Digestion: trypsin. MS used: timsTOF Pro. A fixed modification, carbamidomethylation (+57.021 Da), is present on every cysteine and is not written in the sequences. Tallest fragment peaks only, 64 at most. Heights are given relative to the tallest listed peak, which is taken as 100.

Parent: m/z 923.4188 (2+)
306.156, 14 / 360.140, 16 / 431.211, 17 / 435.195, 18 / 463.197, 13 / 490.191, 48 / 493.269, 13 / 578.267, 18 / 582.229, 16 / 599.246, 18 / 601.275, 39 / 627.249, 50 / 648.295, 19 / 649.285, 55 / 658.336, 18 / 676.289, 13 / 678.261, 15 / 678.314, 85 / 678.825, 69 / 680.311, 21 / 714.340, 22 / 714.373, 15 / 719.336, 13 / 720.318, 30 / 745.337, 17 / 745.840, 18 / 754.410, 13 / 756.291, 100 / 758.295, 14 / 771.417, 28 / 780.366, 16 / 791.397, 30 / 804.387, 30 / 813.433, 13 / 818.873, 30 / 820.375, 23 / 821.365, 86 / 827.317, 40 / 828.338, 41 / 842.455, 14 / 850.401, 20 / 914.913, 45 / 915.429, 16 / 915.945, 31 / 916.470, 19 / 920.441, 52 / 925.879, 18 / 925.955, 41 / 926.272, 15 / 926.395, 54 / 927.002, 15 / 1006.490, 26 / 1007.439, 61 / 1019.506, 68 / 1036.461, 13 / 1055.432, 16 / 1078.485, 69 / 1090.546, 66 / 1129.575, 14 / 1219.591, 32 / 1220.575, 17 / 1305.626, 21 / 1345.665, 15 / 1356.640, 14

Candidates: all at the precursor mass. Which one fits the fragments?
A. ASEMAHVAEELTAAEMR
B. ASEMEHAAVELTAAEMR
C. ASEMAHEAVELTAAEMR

Answer: C (ASEMAHEAVELTAAEMR). Ion matches (b and y): 13 for A, 11 for B and 16 for C.

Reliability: near certain, 99%
Explained peaks:
306.156 → y2
435.195 → y3
490.191 → b5
627.249 → b6
678.314 → y6
678.825 → y12 2+
714.340 → y13 2+
756.291 → b7
791.397 → y7
827.317 → b8
914.913 → parent-NH3 2+
920.441 → y8
926.395 → b9
1019.506 → y9
1055.432 → b10
1090.546 → y10
1219.591 → y11
1356.640 → y12